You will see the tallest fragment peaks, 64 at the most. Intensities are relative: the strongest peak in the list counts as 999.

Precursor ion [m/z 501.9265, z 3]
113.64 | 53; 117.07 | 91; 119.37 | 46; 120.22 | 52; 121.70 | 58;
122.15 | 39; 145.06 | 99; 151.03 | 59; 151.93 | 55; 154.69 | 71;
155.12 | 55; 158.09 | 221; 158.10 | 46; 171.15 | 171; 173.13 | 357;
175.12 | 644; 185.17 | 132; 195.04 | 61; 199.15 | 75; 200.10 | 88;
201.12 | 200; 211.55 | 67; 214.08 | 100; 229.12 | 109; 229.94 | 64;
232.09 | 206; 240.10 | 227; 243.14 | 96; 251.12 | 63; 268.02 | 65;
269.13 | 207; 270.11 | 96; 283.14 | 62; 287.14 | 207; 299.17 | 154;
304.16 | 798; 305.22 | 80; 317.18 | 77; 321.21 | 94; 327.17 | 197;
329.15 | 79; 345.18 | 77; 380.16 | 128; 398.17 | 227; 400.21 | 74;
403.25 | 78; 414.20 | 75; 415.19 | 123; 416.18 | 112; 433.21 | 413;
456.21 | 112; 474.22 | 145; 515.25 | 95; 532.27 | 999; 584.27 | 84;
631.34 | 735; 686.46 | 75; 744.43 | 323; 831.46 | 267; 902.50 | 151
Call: SGSIEQASLVVEER, confident, 99%
Modifications: none; Theoretical neutral mass: 1502.7577 Da; Precursor error: +0.0 ppm; Matched intensity: 74%; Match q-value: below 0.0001; Source protein: Regulating synaptic membrane exocytosis protein 1 (Rims1, Q99NE5); Protein's organism: Mus musculus; Precursor neutral mass: 1502.758 Da; Residues whose order the peaks leave open: S1-G2
Fragment assignments:
ion	m/z
y1	175.12
y2	304.16
y3	433.21
y4	532.27
y5	631.34
y6	744.43
y7	831.46
y8	902.50
b2	145.06
b3	232.09
b4	345.18
b5	474.22
y1-NH3	158.09
y2-NH3	287.14
y3-H2O	415.19
y3-NH3	416.18
y4-NH3	515.25
b3-H2O	214.08
b4-H2O	327.17
b5-H2O	456.21
b6-H2O	584.27
a2	117.07
a4	317.18
internal VV-CO	171.15
internal SI-CO	173.13
internal VV	199.15
internal QA	200.10
internal SI	201.12
internal VE	229.12
internal IE	243.14
internal EQA	329.15

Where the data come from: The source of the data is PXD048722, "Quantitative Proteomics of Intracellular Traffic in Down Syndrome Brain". Organism: Mus musculus. Recorded for this sample: strain: Ts65Dn x B6C3F1 offspring; material: cerebral cortex synaptic fraction; extract: Triton-insoluble synaptic fraction. Enzyme used for proteolysis: trypsin. MS/MS acquired on Orbitrap Fusion.